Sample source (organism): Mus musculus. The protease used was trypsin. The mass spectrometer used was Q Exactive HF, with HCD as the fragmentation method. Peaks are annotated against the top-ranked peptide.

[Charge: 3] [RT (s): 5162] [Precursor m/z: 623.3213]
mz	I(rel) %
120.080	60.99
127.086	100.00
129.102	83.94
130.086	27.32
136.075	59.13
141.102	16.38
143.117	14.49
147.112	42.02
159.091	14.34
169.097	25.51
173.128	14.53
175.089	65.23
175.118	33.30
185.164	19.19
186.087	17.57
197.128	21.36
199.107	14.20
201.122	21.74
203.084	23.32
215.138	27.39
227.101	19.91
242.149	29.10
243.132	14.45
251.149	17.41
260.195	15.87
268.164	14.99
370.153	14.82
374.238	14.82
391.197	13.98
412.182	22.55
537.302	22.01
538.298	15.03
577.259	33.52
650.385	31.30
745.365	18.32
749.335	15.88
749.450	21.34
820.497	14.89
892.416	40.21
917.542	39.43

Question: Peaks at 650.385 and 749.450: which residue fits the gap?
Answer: The peaks are 99.065 apart, matching valine (V) with residue mass 99.068.

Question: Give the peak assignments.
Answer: 147.11 y1 +K, 260.20 y2 +L, 374.24 y3 +N, 537.30 y4 +Y, 650.39 y5 +L, 749.45 y6 +V, 820.50 y7 +A, 917.54 y8 +P, 203.08 b2 +AM, 129.10 y1-18, 130.09 y1-17, 175.09 a2, 268.16 internal PAV, 370.15 internal MTH, 391.20 internal LYN, 136.08 imm. Y

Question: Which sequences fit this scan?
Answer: {"AMMTHLHEPAVLYNLK": "99%"}